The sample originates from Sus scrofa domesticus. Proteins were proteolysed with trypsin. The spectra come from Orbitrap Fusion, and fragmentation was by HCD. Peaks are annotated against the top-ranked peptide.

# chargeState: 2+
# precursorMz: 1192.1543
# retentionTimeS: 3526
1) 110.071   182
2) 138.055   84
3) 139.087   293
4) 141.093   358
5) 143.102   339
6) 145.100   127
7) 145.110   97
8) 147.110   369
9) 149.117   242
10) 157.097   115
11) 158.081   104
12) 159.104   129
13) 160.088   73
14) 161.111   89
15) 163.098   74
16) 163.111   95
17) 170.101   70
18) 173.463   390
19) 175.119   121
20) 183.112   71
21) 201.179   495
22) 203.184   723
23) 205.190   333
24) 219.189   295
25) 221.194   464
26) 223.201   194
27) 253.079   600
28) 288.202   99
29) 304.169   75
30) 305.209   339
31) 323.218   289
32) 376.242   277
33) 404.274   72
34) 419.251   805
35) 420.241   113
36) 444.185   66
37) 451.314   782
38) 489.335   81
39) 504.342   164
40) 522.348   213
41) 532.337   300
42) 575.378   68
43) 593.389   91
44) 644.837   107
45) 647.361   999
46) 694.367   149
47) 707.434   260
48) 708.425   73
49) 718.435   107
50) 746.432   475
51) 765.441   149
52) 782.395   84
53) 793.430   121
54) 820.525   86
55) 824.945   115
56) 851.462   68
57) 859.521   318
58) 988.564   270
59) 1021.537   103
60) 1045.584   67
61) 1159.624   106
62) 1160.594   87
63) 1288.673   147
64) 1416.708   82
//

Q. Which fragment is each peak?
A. [(451.314, "y1 +K(itraq8)"), (522.348, "y2 +A"), (593.389, "y3 +A"), (707.434, "y4 +N"), (820.525, "y5 +I"), (419.251, "b1 +(itraq8)-N"), (532.337, "b2 +I"), (647.361, "b3 +D"), (746.432, "b4 +V"), (859.521, "b5 +L"), (988.564, "b6 +E"), (1045.584, "b7 +G"), (1159.624, "b8 +N"), (1288.673, "b9 +E"), (1416.708, "b10 +Q"), (575.378, "y3-H2O"), (504.342, "a2"), (718.435, "a4")]

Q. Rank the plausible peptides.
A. (itraq8)-NIDVLEGNEQFINAAK(itraq8)
P(correct): 99%